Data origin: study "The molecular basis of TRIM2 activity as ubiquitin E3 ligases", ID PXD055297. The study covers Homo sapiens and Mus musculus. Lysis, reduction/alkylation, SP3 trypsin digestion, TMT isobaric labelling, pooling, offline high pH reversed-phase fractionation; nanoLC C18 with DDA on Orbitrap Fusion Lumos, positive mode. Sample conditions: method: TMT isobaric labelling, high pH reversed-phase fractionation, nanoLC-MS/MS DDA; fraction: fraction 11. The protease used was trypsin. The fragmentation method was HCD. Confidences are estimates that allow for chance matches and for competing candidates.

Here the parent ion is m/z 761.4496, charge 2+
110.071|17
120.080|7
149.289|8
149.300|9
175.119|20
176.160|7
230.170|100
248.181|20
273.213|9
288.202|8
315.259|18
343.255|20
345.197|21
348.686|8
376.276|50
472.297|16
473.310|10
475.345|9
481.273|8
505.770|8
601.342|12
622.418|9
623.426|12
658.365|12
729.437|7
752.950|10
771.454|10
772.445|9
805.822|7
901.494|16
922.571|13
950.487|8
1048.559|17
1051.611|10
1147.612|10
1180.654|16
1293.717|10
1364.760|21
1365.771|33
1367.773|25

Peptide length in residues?
Its length is 9 residues.

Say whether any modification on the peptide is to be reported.
Yes, it carries a TMT 6/10/11-plex tag on the N-terminus and a TMT 6/10/11-plex tag on K9.

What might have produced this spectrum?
{"(+229.16)-IEEGIEFVK(+229.16)": "high, 99%"}

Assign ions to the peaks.
immonium F 120.08; cleaved tag 230.17; a1 315.26; b1 343.26; y1 376.28; b2 472.30; y2 475.35; b3 601.34; y3 622.42; b4 658.37; precursor-NH3++ 752.95; b5 771.45

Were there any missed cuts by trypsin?
It has none.

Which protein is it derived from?
Peptidylprolyl isomerase domain and WD repeat-containing protein 1 (PPWD1, Q96BP3, Homo sapiens), residues 119 to 127 (shared; other genes: 1).